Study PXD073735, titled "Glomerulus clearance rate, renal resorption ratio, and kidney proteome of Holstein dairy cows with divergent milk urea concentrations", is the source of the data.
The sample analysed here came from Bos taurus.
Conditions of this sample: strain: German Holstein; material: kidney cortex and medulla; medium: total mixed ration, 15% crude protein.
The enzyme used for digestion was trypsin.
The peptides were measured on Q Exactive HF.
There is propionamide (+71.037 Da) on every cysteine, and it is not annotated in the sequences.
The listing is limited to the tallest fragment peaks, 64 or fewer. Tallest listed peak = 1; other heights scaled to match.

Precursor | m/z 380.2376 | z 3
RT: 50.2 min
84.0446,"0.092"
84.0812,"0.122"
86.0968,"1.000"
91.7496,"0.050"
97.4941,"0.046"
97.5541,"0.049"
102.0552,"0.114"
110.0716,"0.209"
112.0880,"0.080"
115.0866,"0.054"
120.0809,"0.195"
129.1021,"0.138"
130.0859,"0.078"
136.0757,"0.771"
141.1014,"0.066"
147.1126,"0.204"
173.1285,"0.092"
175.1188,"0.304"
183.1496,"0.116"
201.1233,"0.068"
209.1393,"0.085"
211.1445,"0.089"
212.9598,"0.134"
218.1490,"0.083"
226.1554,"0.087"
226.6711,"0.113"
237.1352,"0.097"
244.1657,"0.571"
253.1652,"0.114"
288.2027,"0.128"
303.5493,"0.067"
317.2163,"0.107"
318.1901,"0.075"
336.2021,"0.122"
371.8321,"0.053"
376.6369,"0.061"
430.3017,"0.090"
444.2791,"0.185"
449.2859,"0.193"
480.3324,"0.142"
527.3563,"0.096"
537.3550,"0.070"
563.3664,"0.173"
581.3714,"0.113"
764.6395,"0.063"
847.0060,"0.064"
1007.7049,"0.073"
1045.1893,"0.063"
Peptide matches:
* HVVLYPLVAK: 0.99
Modifications: none; Chemical formula: C56H91N13O12; Calculated mass: 1137.6910 Da; Mass error: -0.0 ppm; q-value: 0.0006; Protein: AH receptor-interacting protein (AIP, Q7YRC1); Precursor neutral mass: 1137.691 Da
Peak labels:
84.0446,"0.092" <?>
84.0812,"0.122" <imm. K-NH3>
86.0968,"1.000" <imm. L/I>
91.7496,"0.050" <?>
97.4941,"0.046" <?>
97.5541,"0.049" <?>
102.0552,"0.114" <?>
110.0716,"0.209" <imm. H>
112.0880,"0.080" <?>
115.0866,"0.054" <?>
120.0809,"0.195" <?>
129.1021,"0.138" <y1-H2O>
130.0859,"0.078" <y1-NH3>
136.0757,"0.771" <imm. Y>
141.1014,"0.066" <?>
147.1126,"0.204" <y1>
173.1285,"0.092" <?>
175.1188,"0.304" <?>
183.1496,"0.116" <internal PL-CO>
201.1233,"0.068" <y2-NH3>
209.1393,"0.085" <a2>
211.1445,"0.089" <internal PL>
212.9598,"0.134" <?>
218.1490,"0.083" <y2>
226.1554,"0.087" <?>
226.6711,"0.113" <?>
237.1352,"0.097" <b2>
244.1657,"0.571" <?>
253.1652,"0.114" <?>
288.2027,"0.128" <?>
303.5493,"0.067" <?>
317.2163,"0.107" <y3>
318.1901,"0.075" <b3-H2O>
336.2021,"0.122" <b3>
371.8321,"0.053" <?>
376.6369,"0.061" <?>
430.3017,"0.090" <y4>
444.2791,"0.185" <?>
449.2859,"0.193" <b4>
480.3324,"0.142" <?>
527.3563,"0.096" <y5>
537.3550,"0.070" <?>
563.3664,"0.173" <?>
581.3714,"0.113" <?>
764.6395,"0.063" <?>
847.0060,"0.064" <?>
1007.7049,"0.073" <?>
1045.1893,"0.063" <?>